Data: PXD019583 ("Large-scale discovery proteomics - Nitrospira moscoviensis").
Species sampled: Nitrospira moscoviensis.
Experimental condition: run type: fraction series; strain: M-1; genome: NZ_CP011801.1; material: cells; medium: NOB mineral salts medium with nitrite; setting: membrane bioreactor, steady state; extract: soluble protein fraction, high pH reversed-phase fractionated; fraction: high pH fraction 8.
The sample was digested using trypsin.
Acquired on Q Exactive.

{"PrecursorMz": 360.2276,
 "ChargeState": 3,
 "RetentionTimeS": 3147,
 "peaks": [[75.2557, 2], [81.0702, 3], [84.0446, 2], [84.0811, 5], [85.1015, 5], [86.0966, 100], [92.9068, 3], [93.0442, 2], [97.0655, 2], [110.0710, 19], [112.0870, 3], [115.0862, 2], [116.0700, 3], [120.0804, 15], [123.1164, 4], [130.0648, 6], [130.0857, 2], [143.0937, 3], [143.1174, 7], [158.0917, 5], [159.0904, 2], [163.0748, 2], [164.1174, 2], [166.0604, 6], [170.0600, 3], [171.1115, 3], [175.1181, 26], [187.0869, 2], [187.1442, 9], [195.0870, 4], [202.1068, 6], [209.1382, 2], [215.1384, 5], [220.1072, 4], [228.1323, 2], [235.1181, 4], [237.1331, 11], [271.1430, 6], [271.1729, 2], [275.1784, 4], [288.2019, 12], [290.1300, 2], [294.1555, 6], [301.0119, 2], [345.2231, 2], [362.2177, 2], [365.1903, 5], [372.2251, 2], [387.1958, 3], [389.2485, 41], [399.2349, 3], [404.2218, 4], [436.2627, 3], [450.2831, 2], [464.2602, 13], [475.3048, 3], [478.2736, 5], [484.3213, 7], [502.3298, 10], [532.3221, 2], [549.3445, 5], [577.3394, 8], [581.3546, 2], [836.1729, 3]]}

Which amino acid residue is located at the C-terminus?
Arginine (R).

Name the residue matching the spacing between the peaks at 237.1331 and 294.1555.
The peaks are 57.0224 apart, matching glycine (G) with residue mass 57.0215.

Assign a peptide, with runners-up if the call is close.
- VHGLGLLTLR | almost certain

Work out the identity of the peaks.
  86.0966 L/I immonium
  110.0710 H immonium
  112.0870 R-NH3 immonium
  143.1174 int. GL-CO
  158.0917 y1-NH3
  171.1115 int. GL
  175.1181 y1
  187.1442 int. LT-CO
  195.0870 int. HG
  209.1382 a2
  215.1384 int. LT
  228.1323 int. GLG
  237.1331 b2
  271.1729 y2-NH3
  288.2019 y2
  294.1555 b3
  365.1903 int. HGLG
  372.2251 y3-NH3
  389.2485 y3
  436.2627 a5
  464.2602 b5
  484.3213 y4-H2O
  502.3298 y4
  549.3445 a6
  577.3394 b6

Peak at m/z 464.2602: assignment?
The ion b5 gives the peak at m/z 464.2602; it corresponds to the first 5 residues (VHGLG), charge 1+.

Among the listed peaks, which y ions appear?
y1, y2, y3 and y4.

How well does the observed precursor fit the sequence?
Taking 360.2292 as the calculated m/z, the error equals -4.5 ppm.